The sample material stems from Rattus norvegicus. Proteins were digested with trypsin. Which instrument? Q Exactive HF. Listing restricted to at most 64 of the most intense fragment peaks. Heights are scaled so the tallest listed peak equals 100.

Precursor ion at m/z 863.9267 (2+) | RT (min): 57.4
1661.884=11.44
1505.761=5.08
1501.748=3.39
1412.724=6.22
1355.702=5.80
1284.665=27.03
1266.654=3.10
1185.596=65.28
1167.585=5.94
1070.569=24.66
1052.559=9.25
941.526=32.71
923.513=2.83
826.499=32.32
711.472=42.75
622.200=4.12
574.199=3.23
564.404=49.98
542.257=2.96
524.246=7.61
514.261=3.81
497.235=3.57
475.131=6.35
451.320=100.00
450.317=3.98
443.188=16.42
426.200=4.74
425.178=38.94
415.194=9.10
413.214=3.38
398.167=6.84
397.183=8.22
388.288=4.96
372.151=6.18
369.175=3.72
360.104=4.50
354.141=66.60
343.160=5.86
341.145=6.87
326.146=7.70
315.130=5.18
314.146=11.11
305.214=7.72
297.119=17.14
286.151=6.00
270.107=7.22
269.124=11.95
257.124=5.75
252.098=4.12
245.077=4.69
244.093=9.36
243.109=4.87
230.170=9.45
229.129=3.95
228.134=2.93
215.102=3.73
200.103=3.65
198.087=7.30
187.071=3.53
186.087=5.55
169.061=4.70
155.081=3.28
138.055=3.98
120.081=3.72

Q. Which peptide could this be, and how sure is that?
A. EGGAGAVDEDDFIK[+304.2071] (prob. 0.99)

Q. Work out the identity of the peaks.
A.
imm F: 120.081
b2-H2O: 169.061
internal GGA: 186.087
b2: 187.071
internal AGA: 200.103
internal VD: 215.102
internal GAV: 228.134
internal GGAG: 243.109
b3: 244.093
internal DE: 245.077
internal GAGA: 257.124
b4-H2O: 297.119
tag ion: 305.214
b4: 315.130
internal GAVD: 343.160
b5-H2O: 354.141
internal DED: 360.104
b5: 372.151
a6: 415.194
b6-H2O: 425.178
b6: 443.188
y1: 451.320
internal DEDD: 475.131
a7: 514.261
b7-H2O: 524.246
b7: 542.257
y2: 564.404
y3: 711.472
y4: 826.499
y5-H2O: 923.513
y5: 941.526
y6-H2O: 1052.559
y6: 1070.569
y7-H2O: 1167.585
y7: 1185.596
y8-H2O: 1266.654
y8: 1284.665
y9: 1355.702
y10: 1412.724

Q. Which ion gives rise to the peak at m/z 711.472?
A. That peak, m/z 711.472, is y3: the last 3 residues (FIK), charge 1+.

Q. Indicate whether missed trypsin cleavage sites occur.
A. There are none.

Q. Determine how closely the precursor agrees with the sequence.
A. The expected m/z is 863.9264, making the error +0.4 ppm.